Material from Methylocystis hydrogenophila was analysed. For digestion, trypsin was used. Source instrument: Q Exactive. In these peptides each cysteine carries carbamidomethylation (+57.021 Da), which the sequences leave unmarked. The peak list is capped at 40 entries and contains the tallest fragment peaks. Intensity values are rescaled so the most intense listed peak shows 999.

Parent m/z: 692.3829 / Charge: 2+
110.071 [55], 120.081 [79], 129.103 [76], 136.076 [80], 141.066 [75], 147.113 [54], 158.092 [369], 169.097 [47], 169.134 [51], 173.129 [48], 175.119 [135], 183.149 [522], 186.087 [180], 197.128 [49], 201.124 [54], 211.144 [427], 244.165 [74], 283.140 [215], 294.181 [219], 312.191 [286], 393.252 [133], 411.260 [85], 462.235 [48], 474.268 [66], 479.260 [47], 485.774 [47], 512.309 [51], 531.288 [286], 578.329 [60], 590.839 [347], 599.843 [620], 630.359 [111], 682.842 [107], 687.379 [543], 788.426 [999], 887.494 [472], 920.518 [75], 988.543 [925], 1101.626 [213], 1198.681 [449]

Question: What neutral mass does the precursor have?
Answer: Neutral mass: 1382.751 Da; formula: (m/z − 1.00728) × 2.

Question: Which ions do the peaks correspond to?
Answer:
- 158.092: a2
- 169.097: internal-AP
- 173.129: internal-TV-28
- 175.119: y1
- 183.149: internal-PL-28
- 186.087: b2
- 201.124: internal-TV
- 211.144: internal-PL
- 283.140: b3
- 294.181: internal-PLT-18
- 312.191: internal-PLT
- 411.260: internal-PLTV
- 474.268: y4
- 479.260: b5-18
- 485.774: y10-18^2
- 512.309: internal-PLTVT
- 531.288: y5
- 578.329: b6-18
- 590.839: y12-18^2
- 599.843: y12^2
- 630.359: y6
- 687.379: y7
- 788.426: y8
- 887.494: y9
- 988.543: y10
- 1101.626: y11
- 1198.681: y12

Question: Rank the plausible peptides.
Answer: NAPLTVTGVGGLER
Confidence in the match: very strong

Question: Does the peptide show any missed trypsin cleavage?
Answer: Zero missed sites.

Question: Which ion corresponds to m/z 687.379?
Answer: The ion y7 accounts for m/z 687.379: the last 7 residues (GVGGLER), charge 1+.